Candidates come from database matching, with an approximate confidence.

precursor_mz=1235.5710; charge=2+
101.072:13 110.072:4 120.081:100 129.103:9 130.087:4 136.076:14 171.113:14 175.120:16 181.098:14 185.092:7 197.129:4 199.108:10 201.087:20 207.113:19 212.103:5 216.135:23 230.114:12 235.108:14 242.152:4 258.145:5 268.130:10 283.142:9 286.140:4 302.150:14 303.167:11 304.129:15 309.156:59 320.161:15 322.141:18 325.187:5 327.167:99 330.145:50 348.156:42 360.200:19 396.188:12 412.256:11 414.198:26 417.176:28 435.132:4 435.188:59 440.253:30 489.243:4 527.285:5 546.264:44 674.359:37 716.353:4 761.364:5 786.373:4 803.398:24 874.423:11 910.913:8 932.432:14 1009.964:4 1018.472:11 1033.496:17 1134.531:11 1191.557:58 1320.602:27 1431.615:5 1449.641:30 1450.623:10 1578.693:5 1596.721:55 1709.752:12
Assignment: [Acetyl]-ASFSPTQIFEEGTTEEKGENAR
Confidence: secure
Mods: acetylation on the N-terminus; Chemical formula: C105H160N28O41; Calculated mass: 2469.1296 Da; Matched intensity: 87%; Backbone bonds with an ion: 16 of 21; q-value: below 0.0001; Protein: T-complex protein 1 subunit beta (NCU02207, Q7S465); Stretches of unproven order: A1-S2, P5-I8, N20-A21
Matched peaks: 101.07 (immonium Q) | 120.08 (immonium F) | 171.11 (int PT-CO) | 175.12 (y1) | 181.10 (int PT-H2O) | 185.09 (int SP) | 199.11 (int PT) | 201.09 (b2) | 207.11 (int SF-CO) | 212.10 (int TQ-H2O) | 230.11 (int TQ) | 235.11 (int SF) | 242.15 (int QI) | 258.15 (int EK) | 268.13 (int SPT-H2O) | 286.14 (int SPT) | 304.13 (int SFS-H2O) | 309.16 (int PTQ-H2O) | 320.16 (a3) | 322.14 (int SFS) | 327.17 (int PTQ) | 330.15 (b3-H2O) | 348.16 (b3) | 360.20 (y3) | 414.20 (int SPTQ) | 417.18 (b4-H2O) | 435.19 (b4) | 440.25 (int PTQI) | 489.24 (y4) | 546.26 (y5) | 674.36 (y6) | 786.37 (y7-NH3) | 803.40 (y7) | 874.42 (b8) | 910.91 (y16-NH3++) | 932.43 (y8) | 1009.96 (y18-NH3++) | 1018.47 (y18++) | 1033.50 (y9) | 1134.53 (y10) | 1191.56 (y11) | 1320.60 (y12) | 1431.62 (y13-H2O) | 1449.64 (y13) | 1578.69 (y14-H2O) | 1596.72 (y14)

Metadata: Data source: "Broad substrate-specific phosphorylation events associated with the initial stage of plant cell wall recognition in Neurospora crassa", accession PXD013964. Material from Neurospora crassa was analysed. Digestion of the proteins employed trypsin. The measurements were made on Q Exactive.